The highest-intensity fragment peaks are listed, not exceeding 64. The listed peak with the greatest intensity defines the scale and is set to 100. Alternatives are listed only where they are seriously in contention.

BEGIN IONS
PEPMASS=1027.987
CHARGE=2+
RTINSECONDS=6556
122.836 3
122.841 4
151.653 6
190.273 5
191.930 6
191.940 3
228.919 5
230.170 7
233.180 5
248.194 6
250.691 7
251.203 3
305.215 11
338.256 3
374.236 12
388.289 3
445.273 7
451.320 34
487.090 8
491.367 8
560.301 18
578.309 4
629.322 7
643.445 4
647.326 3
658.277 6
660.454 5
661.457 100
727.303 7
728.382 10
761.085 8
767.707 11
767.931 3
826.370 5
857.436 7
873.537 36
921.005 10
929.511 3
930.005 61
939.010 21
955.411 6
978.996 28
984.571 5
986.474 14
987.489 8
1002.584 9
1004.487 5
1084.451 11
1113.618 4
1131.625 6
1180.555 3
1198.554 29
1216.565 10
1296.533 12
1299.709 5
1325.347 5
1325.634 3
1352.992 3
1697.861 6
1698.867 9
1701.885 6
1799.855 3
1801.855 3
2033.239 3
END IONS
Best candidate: [+304.2071]-S[+79.9663]ADS[+79.9663]VEEPDPLK[+304.2071] (99%)
Modifications: a TMTpro tag on the N-terminus, phosphorylation on S1, phosphorylation on S4 and a TMTpro tag on K12; Theoretical neutral mass: 2053.9507 Da; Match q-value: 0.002; Protein match: Junctional cadherin 5-associated protein (Jcad, Q5DTX6); Protein positions: 1245-1256; Protein's organism: Mus musculus; Precursor neutral mass: 2053.959 Da; Order not fixed by the main ion series: S1-D3, S4-V5, P8-D9, P10-L11
Peak annotations:
tag ion	305.215
b2-98	445.273
y1	451.320
b3-98	560.301
y3-18	643.445
b3	658.277
y3	661.457
b4-98	727.303
b5-98	826.370
y5	873.537
b6-98	955.411
parent-98^2+	978.996
y6-18	984.571
y6	1002.584
b7-98	1084.451
y7-18	1113.618
y7	1131.625
b9-98	1296.533
y9-98	1299.709

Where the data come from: Sampled organism(s): Mus musculus. Sample details: material: whole brain; time: postnatal day 21; extract: phosphopeptide immunoaffinity enrichment. Proteins were subjected to digestion with trypsin. Fragmentation: HCD; instrument: Orbitrap Fusion.